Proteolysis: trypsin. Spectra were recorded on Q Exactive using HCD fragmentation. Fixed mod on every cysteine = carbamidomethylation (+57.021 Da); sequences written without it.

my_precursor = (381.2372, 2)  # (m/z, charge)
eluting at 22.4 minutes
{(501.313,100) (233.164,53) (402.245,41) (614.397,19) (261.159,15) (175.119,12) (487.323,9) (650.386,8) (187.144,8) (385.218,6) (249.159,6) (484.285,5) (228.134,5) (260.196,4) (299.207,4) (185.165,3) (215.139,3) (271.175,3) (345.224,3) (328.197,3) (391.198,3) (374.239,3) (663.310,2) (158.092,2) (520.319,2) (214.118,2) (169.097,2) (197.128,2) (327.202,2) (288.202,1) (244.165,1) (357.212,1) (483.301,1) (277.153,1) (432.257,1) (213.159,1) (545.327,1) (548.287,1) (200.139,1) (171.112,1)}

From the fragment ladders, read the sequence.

The precursor has m/z 381.2372 and charge 2+, which gives a neutral mass of 760.460 Da.

Starting from water plus a proton (19.018), the y series reads from the C-terminus:
y1 175.119: +156.101 = R
y2 288.202: +113.083 = L/I
y3 345.224: +57.022 = G
y4 402.245: +57.021 = G
y5 501.313: +99.068 = V
y6 614.397: +113.084 = L/I
Spacing between the final y ion and MH+: 147.07 = F

Record: peptide FLVGGIR, matched; mass 760.460 Da, calculated. These steps cannot tell L from I.

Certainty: 99%
Fragment assignments: 158.092 y1-NH3 | 171.112 int GI | 175.119 y1 | 185.165 int LV-CO | 213.159 int LV | 214.118 int VGG | 228.134 int GGI | 233.164 a2 | 261.159 b2 | 271.175 y2-NH3 | 288.202 y2 | 327.202 int LVGG | 328.197 y3-NH3 | 345.224 y3 | 385.218 y4-NH3 | 402.245 y4 | 484.285 y5-NH3 | 501.313 y5 | 614.397 y6